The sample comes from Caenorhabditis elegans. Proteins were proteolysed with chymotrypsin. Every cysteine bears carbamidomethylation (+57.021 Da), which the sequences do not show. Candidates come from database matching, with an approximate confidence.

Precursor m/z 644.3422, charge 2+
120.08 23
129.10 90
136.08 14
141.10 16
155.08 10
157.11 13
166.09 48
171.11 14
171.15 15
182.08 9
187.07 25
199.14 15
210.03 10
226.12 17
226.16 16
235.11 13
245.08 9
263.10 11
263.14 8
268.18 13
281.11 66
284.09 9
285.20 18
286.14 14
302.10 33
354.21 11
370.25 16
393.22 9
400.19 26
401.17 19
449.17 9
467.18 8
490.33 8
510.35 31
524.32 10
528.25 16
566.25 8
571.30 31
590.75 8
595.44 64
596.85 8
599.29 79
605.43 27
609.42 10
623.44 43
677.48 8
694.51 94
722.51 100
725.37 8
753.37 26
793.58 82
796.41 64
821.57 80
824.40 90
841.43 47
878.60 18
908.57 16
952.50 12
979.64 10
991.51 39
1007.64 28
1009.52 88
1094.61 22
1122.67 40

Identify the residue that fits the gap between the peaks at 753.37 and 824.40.
Difference 71.03, in line with alanine (A) (residue mass 71.04).

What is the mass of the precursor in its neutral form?
The m/z less the proton mass (1.00728), all multiplied by 2, is 1286.670 Da.

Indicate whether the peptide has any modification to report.
No, nothing to report.

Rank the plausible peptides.
RQDGAAPGAKGIF, probability 99%

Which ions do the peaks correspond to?
120.08 [imm(F)] | 166.09 [y1] | 226.12 [int. APG] | 354.21 [int. PGAK] | 370.25 [int. AKGI] | 400.19 [b3] | 524.32 [int. PGAKGI] | 528.25 [b5] | 571.30 [a6] | 599.29 [b6] | 725.37 [a8] | 753.37 [b8] | 796.41 [a9] | 824.40 [b9] | 952.50 [b10] | 991.51 [b11-H2O] | 1009.52 [b11]